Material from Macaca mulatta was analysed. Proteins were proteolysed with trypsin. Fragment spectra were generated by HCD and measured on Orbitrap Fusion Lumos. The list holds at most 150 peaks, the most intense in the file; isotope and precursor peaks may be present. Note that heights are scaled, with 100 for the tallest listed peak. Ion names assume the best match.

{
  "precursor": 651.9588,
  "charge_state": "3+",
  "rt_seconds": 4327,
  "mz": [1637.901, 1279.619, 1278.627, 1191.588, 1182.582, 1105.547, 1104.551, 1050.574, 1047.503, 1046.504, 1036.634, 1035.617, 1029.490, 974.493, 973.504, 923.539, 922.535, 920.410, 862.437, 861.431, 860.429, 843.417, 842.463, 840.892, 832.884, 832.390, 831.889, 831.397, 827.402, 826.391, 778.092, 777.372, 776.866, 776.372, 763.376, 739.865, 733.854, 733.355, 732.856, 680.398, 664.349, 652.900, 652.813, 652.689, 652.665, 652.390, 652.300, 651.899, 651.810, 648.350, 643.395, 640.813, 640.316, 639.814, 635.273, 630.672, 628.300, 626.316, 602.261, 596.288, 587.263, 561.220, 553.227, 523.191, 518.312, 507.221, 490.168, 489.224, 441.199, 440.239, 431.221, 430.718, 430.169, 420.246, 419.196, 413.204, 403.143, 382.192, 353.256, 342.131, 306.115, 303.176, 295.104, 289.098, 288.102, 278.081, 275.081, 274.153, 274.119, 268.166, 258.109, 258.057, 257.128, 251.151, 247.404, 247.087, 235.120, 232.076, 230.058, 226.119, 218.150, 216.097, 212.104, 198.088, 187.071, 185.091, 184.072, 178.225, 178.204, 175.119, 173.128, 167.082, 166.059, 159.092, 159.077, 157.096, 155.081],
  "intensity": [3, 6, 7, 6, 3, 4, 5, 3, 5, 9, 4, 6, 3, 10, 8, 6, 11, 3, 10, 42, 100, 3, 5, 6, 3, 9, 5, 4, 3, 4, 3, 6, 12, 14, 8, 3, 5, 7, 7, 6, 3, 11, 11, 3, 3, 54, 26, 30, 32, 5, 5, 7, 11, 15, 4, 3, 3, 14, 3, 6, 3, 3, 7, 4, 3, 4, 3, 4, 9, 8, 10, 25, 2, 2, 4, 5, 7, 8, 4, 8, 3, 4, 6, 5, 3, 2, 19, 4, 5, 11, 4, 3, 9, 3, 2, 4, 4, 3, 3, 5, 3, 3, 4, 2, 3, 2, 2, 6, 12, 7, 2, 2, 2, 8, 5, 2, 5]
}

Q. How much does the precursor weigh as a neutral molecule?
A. That works out to 1952.855 Da: (m/z − 1.00728) × 3.

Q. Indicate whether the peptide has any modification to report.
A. Reportable modification: yes; carbamidomethylation on C2.

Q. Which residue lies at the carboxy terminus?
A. Arginine [R].

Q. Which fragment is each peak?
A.
m/z 159.092: immonium W
m/z 175.119: y1
m/z 198.088: int(QS-H2O)
m/z 216.097: int(QS)
m/z 235.120: int(PH)
m/z 247.087: a2
m/z 258.057: b2-NH3
m/z 274.119: int(SW)
m/z 275.081: b2
m/z 288.102: int(SSM-H2O)
m/z 289.098: int(C[+57.0215]Q)
m/z 303.176: y2
m/z 306.115: int(SSM)
m/z 382.192: y5++
m/z 403.143: b3
m/z 419.196: int(SSMI)
m/z 430.718: y6++
m/z 431.221: y6++ 13C
m/z 440.239: y3
m/z 490.168: b4
m/z 596.288: y9++
m/z 626.316: y4
m/z 639.814: y10++
m/z 640.316: y10++ 13C
m/z 640.813: y10++ 13C2
m/z 732.856: y11++
m/z 733.355: y11++ 13C
m/z 733.854: y11++ 13C2
m/z 763.376: y5
m/z 776.372: y12++
m/z 831.397: y13-H2O++
m/z 831.889: y13-NH3++
m/z 832.390: y13-NH3++ 13C
m/z 843.417: y6-NH3
m/z 860.429: y6
m/z 861.431: y6 13C
m/z 862.437: y6 13C2
m/z 920.410: y14++
m/z 973.504: y7
m/z 1104.551: y8
m/z 1105.547: y8 13C
m/z 1191.588: y9
m/z 1278.627: y10

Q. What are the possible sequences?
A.
1. NC[+57.0215]QSWSSMIPHWHQR, high, 99%

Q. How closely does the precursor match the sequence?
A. A theoretical m/z of 651.9580 puts the error at +1.2 ppm.

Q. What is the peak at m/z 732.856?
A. At m/z 732.856 the ion is y11++, which denotes the last 11 residues (WSSMIPHWHQR), charge 2+.